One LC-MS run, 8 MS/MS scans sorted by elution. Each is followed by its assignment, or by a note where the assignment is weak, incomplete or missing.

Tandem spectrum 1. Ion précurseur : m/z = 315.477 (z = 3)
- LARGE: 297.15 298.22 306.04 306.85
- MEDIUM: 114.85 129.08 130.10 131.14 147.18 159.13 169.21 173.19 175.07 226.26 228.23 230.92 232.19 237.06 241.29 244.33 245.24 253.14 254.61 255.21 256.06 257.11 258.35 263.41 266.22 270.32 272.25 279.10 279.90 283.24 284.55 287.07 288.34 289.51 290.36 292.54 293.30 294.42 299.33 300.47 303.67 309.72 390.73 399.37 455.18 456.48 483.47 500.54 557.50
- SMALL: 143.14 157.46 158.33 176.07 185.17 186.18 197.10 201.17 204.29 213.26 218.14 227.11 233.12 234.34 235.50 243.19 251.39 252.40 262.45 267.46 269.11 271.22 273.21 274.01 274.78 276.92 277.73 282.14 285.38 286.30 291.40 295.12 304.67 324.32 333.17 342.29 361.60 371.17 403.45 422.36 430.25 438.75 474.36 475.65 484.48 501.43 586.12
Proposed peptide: not identified

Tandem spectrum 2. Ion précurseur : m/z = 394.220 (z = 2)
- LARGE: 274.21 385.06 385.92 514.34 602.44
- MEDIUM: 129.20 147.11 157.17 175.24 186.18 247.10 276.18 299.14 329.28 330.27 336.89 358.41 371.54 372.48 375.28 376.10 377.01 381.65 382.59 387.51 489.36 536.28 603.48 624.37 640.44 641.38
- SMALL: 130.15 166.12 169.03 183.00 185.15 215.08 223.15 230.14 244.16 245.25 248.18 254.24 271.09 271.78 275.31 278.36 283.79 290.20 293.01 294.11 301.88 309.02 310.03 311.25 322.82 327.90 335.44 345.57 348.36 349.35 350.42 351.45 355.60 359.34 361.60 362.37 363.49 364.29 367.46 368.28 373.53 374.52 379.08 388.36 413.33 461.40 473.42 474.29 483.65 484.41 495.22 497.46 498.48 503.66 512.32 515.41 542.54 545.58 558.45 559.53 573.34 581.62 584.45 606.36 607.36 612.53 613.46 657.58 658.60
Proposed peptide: ANINVEK
Confidence: fair
Competing matches: -
Interpreted peaks: y1 147.11; y2 276.18; y3 375.28; y4 489.36; y5 602.44; b2 186.18; b3 299.14; b4 413.33; b5 512.32; b6 641.38; y5-H2O 584.45; b6-NH3 624.37; precursor-H2O 2+ 385.06; y5 M+1 603.48

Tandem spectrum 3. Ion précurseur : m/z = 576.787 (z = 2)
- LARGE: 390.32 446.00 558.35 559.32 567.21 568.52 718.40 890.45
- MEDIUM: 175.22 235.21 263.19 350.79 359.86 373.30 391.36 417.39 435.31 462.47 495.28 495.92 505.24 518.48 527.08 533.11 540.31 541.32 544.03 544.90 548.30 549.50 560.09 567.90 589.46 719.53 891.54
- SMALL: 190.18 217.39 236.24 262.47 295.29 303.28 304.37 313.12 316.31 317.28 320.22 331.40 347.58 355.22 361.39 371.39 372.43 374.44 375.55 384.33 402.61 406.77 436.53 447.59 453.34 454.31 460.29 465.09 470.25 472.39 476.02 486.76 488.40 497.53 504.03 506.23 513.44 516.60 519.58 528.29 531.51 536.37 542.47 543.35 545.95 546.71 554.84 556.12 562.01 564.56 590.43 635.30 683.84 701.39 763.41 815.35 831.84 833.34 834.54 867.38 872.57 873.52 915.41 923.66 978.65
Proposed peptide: unassigned

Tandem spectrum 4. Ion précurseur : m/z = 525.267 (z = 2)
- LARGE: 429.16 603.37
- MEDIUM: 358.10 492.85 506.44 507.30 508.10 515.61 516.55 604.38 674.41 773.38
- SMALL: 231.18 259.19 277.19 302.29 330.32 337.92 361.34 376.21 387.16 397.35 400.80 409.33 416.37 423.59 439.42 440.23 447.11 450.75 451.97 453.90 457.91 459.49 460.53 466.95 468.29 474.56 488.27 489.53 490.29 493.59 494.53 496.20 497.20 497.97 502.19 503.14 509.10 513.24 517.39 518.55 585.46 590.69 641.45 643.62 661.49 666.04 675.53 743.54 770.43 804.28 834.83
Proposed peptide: EFVAPSNSAK
Confidence: fair
Competing matches: -
Interpreted peaks: y5 506.44; y6 603.37; y7 674.41; y8 773.38; b2 277.19; b3 376.21; b3-H2O 358.10; b4-H2O 429.16; y6 M+1 604.38; y7 M+1 675.53

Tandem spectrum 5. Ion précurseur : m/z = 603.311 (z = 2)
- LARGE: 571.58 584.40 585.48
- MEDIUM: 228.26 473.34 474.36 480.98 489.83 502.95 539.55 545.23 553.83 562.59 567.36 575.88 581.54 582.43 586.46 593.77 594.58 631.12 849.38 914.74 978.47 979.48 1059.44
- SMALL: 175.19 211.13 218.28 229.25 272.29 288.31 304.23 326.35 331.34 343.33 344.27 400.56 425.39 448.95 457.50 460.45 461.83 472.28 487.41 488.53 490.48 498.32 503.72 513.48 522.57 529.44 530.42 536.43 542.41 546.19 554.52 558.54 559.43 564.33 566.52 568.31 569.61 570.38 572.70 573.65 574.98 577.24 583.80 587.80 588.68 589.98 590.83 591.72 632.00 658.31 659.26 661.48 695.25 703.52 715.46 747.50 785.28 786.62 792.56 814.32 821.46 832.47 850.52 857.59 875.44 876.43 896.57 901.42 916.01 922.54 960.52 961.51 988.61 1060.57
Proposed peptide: not identified

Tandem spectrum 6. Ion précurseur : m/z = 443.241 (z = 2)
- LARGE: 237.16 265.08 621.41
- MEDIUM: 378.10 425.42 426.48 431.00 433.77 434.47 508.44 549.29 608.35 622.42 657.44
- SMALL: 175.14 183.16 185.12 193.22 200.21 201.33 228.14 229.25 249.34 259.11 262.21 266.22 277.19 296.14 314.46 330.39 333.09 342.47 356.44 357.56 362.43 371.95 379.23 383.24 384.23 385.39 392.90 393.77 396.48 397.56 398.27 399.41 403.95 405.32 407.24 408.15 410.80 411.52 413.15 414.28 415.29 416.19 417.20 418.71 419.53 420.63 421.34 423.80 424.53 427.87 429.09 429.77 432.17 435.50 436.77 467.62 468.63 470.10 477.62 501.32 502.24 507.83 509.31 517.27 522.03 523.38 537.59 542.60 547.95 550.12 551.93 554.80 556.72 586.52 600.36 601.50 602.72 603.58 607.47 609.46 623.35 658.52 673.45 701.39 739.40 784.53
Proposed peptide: TYLPYTK
Confidence: speculative
Competing matches: -
Interpreted peaks: y4 508.44; y5 621.41; b2 265.08; b3 378.10; a2 237.16; precursor-H2O 2+ 434.47; b3 M+1 379.23; y4 M+1 509.31; y5 M+1 622.42

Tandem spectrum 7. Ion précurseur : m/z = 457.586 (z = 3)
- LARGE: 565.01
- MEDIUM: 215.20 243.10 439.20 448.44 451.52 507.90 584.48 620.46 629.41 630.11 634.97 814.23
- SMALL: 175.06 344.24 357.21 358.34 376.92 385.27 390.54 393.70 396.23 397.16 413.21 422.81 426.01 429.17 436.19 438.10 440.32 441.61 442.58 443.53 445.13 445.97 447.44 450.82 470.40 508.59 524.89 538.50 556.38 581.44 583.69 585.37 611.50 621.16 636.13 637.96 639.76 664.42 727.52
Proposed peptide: unknown

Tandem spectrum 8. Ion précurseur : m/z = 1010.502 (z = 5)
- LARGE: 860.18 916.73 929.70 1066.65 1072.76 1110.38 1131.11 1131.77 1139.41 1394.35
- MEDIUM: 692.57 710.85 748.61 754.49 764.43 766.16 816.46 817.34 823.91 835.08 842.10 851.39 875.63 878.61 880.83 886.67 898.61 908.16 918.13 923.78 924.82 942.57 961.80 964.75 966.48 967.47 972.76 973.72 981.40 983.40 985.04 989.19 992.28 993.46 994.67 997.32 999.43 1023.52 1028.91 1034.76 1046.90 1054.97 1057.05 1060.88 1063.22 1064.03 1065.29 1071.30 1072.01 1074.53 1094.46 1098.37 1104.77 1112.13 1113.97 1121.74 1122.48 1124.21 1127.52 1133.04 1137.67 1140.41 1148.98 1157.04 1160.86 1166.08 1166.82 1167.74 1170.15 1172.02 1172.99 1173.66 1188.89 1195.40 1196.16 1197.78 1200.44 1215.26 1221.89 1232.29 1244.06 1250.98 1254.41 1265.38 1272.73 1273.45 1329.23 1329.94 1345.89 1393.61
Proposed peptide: unknown

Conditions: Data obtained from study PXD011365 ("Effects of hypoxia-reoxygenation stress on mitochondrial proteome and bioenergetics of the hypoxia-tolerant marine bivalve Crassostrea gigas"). The sample originates from Magallana gigas. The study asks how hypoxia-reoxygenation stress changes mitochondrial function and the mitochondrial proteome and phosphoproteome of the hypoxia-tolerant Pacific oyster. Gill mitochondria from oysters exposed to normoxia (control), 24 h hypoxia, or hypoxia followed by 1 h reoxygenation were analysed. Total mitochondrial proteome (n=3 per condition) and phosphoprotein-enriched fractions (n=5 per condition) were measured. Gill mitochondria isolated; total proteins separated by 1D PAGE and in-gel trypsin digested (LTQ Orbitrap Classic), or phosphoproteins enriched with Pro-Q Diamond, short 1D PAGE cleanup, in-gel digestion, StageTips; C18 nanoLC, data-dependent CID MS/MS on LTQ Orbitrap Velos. Experimental condition: material: gill mitochondria. The protein sample was treated with trypsin for digestion. Peptide fragmentation: CID. Fragment tolerance: 0.5 m/z.